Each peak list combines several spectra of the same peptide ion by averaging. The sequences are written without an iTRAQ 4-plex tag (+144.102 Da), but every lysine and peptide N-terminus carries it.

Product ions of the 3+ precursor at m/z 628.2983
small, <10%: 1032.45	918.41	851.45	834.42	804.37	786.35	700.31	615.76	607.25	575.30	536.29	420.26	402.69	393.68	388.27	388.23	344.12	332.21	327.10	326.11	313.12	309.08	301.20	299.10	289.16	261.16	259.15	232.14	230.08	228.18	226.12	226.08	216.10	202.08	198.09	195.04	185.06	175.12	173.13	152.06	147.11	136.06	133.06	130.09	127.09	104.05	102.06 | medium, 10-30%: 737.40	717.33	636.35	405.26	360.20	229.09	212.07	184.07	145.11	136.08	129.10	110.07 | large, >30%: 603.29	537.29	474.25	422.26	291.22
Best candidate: SGANENSNNNTVDMK
Probability correct: 99%
Mods: only the fixed ones; Calculated monoisotopic mass: 1881.8730 Da; Explained intensity: 68%; Bonds covered: 14 of 14; Order not shown by the fragments: none
Explained peaks: 102.06: imm E, 104.05: imm M, 145.11: whole tag, 184.07: int(NS-H2O), 198.09: int(NT-H2O), 202.08: int(NS), 216.10: int(NT), 229.09: int(NN), 232.14: b1, 289.16: b2, 291.22: y1, 332.21: a3, 360.20: b3, 422.26: y2, 474.25: b4, 537.29: y3, 575.30: a5, 603.29: b5, 636.35: y4, 700.31: b6-NH3, 717.33: b6, 737.40: y5, 786.35: b7-H2O, 804.37: b7, 834.42: y6-NH3, 851.45: y6, 918.41: b8, 1032.45: b9

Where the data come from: The analysed material came from Plasmodium falciparum. Peptides were fragmented with HCD.